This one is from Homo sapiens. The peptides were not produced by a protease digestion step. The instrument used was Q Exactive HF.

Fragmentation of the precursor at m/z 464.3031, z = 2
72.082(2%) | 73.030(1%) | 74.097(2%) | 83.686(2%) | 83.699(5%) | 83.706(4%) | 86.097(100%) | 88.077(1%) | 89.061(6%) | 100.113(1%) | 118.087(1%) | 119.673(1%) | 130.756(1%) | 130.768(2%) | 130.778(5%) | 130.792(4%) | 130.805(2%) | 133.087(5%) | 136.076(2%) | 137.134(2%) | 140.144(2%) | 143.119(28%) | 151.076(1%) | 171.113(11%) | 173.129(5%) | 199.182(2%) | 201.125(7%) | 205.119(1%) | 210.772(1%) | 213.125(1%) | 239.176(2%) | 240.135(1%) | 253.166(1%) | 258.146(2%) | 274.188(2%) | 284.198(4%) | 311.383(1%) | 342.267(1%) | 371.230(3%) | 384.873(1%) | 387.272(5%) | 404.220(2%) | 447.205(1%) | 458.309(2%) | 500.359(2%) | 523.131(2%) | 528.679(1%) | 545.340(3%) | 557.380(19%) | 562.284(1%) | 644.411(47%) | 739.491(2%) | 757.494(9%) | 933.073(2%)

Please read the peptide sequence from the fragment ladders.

With m/z 464.3031 and charge 2+, the precursor has a neutral mass of 926.592 Da.

Here is the y series, read from the C-terminus and starting from water plus a proton (19.018):
y1 118.087: +99.069 = V
y2 274.188: +156.101 = R
y3 387.272: +113.084 = L/I
y4 500.359: +113.087 = L/I
y5 557.380: +57.021 = G
y6 644.411: +87.031 = S
y7 757.494: +113.083 = L/I
From the final y ion to the whole peptide (MH+): 170.10 = possibly A + V, or G + L/I (order not shown)

Reading the b ions from the N-terminus, with a proton (1.007) as the start:
b2 171.113: +170.106 = possibly A + V, or G + L/I (order not shown)
b3 284.198: +113.085 = L/I
b4 371.230: +87.032 = S

These steps get as far as [170.106 Da]LSGLLRV, leaving the gaps open. Each L may be isoleucine.

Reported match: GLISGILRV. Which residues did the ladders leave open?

170.106 = GL (calculated 170.106)
The peptide's calculated mass is 926.591 Da.

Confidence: 99%
Identified fragments:
immonium V 72.08
immonium L/I 86.10
y1 118.09
a2 143.12
b2 171.11
internal IS-CO 173.13
internal IS 201.13
internal ISG-H2O 240.14
internal ISG 258.15
y2 274.19
b3 284.20
b4 371.23
y3 387.27
y4 500.36
y5 557.38
y6 644.41
y7-H2O 739.49
y7 757.49